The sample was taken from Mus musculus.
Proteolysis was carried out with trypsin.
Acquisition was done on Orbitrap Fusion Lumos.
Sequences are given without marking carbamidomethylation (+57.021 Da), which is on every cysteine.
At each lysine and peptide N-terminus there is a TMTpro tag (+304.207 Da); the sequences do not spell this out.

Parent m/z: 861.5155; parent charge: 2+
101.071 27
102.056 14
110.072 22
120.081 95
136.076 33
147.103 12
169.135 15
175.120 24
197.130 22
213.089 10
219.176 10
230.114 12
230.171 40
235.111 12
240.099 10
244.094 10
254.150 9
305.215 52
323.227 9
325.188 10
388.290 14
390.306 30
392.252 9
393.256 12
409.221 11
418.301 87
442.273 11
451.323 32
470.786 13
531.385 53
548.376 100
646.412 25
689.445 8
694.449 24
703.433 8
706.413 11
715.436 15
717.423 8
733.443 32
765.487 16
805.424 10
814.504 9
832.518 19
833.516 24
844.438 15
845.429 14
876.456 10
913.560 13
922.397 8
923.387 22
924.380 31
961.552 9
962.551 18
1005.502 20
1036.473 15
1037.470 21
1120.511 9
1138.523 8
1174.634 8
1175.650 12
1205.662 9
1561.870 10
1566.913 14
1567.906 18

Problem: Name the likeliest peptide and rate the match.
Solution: LLYAFFDPK 98%

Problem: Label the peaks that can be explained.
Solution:
120.081 immonium F
136.076 immonium Y
305.215 intact tag
390.306 a1
418.301 b1
451.323 y1
531.385 b2
548.376 y2
694.449 b3
765.487 b4

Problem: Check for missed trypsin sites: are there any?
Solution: No site was missed.